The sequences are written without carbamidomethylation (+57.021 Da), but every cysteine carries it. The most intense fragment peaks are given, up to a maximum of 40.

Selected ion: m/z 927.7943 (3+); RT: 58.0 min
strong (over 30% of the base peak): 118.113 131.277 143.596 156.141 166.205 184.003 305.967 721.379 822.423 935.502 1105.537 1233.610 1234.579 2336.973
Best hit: GFTVRWETQQPECGGILTGPYGSIK
Confidence: tentative
Other candidates: none close
Matched peaks: 721.379 y7, 822.423 y8, 935.502 y9, 1105.537 b9, 1233.610 b10

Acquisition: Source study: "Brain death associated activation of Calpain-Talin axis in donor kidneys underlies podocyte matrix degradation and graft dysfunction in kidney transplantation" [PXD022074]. Sample: Homo sapiens. Conditions of this sample: run type: fraction series; material: kidney cortex biopsy, pooled; fraction: gel slice 03. Enzymatic digestion was performed using trypsin. The instrument was Q Exactive HF.